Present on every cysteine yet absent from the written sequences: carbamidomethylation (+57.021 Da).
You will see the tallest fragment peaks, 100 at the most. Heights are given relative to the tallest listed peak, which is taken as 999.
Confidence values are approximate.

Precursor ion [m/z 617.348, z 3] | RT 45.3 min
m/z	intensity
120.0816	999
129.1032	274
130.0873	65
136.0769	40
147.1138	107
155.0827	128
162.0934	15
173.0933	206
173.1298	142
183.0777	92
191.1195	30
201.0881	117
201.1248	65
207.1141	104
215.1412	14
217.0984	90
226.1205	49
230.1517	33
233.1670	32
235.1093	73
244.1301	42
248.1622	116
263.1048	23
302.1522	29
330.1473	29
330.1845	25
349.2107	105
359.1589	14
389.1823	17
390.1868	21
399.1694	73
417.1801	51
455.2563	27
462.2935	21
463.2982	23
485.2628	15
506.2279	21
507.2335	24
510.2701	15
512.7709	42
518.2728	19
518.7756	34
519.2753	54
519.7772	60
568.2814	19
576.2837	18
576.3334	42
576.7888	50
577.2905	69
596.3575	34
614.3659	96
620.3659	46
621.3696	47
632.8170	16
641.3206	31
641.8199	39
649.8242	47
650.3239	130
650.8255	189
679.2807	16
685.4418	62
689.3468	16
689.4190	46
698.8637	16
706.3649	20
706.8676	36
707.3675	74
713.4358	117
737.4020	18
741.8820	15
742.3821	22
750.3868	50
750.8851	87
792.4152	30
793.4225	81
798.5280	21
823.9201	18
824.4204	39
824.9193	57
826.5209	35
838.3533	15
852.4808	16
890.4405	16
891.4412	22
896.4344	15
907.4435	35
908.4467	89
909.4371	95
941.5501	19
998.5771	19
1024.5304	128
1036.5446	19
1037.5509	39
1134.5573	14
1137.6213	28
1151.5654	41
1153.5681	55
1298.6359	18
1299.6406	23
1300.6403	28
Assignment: SRLVGTVLN[Deamidated]GYLCLRK (fairly high)
PTMs: deamidation on N9; Formula: C81H140N24O23S; Share of listed intensity explained: 20%; Cleavages seen: 8 of 15; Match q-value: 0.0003; Precursor neutral mass: 1849.022 Da
Fragment ions:
129.1032: y1-18
130.0873: y1-17
136.0769: immonium Y
147.1138: y1
455.2563: y7^2
512.7709: y8^2
576.3334: y4
596.3575: b6-18
614.3659: b6
685.4418: a7
689.4190: y5
713.4358: b7
798.5280: a8
826.5209: b8
852.4808: y6
941.5501: b9
998.5771: b10
1024.5304: y8
1137.6213: y9

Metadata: Digest: trypsin. Instrument: Orbitrap Exploris 480 (fragmentation by HCD).